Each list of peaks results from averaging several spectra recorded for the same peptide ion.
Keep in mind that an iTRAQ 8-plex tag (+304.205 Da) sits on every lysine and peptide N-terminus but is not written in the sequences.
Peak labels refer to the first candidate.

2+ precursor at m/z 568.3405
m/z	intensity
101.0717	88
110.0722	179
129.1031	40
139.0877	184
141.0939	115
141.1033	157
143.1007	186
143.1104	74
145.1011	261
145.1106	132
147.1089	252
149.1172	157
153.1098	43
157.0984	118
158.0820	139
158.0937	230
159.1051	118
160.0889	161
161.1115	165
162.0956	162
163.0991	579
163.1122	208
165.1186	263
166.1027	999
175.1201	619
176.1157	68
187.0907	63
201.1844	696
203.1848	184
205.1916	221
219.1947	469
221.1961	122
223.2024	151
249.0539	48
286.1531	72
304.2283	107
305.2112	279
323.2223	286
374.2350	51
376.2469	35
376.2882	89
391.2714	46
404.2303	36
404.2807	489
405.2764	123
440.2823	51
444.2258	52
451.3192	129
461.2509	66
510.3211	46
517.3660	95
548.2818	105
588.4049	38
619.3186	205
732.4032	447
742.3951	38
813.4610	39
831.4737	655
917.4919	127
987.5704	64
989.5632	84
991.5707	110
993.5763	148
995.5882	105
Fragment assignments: 158.09 y1-NH3, 175.12 y1, 286.15 y3-NH3, 305.21 intact tag, 376.29 a1, 404.23 y4, 404.28 b1, 444.23 y5-NH3, 461.25 y5, 517.37 b2, 548.28 y6, 588.40 b3, 619.32 y7, 732.40 y8
Leading candidate: VLASGTGAR
Assignment confidence: 99%
Could also be: none in contention
Modifications: only the fixed ones; Elemental formula: C41[13C]7H86N15[15N]O15; Calculated mass: 1134.6664 Da; Matched intensity: 24%; Source protein: Bifunctional aspartokinase/homoserine dehydrogenase 2 (metL, P00562)

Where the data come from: Sample source (organism): Escherichia coli. Dissociation method: HCD.